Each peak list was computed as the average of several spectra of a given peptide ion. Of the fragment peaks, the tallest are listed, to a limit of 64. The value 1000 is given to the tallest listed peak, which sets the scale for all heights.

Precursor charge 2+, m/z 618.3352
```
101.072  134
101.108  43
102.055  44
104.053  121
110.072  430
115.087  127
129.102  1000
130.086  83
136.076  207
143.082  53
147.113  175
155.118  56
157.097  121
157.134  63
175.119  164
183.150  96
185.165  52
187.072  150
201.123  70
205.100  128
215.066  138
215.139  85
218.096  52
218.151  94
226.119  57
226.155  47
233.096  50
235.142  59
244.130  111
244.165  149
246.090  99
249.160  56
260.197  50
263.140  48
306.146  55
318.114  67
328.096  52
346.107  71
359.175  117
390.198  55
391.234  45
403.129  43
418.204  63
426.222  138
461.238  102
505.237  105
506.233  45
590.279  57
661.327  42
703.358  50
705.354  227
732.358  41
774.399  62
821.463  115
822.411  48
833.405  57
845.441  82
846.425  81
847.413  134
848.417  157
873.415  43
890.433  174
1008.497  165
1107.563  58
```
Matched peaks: y_2 218.151, y_4 390.198, y_5 461.238, y_6 590.279, y_7 703.358, y_8 774.399, y_9 845.441, y_10 1008.497, y_11 1107.563, b_3 391.234, y_2-NH3 201.123, a_1 101.108, Imm-E 102.055, Imm-Y 136.076
First choice: KVYAAIEAGDKA (confidence 0.99)
PTMs: none
Molecular formula: C55H90N14O18
Cleavages seen: 9 of 11
Source protein: Small ribosomal subunit protein bS20 (rpsT, P0A7U7)
Position in protein: 34-45
Species: Escherichia coli

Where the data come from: The sample material stems from Escherichia coli. MS2 fragmentation method: HCD.